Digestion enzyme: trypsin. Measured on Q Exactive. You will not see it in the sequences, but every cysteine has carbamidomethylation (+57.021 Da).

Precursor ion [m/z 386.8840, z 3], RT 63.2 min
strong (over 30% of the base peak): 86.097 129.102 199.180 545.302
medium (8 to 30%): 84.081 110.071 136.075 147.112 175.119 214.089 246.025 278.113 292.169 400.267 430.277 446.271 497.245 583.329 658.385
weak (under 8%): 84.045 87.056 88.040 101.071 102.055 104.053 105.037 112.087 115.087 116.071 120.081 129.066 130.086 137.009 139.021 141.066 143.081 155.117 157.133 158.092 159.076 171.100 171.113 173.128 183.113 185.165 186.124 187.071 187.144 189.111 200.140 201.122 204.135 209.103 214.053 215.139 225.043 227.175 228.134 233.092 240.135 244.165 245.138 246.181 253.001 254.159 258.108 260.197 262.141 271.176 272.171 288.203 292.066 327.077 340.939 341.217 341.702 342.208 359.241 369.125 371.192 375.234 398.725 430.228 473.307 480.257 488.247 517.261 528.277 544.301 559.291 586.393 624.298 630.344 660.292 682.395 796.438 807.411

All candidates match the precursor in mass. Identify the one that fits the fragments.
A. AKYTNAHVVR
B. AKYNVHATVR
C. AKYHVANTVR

Choice B (AKYNVHATVR).

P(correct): 99%
Matched peaks: Imm-K-NH3 = 84.081 | Imm-N = 87.056 | Imm-H = 110.071 | Imm-R-NH3 = 112.087 | Imm-Y = 136.075 | y1-NH3 = 158.092 | y1 = 175.119 | b2-NH3 = 183.113 | b2 = 200.140 | y5 2+ = 292.169 | y6 2+ = 341.702 | y3 = 375.234 | y7 2+ = 398.725 | y4 = 446.271 | y8 2+ = 480.257 | y9 2+ = 544.301 | b5-NH3 = 559.291 | y5 = 583.329 | y6 = 682.395 | y7 = 796.438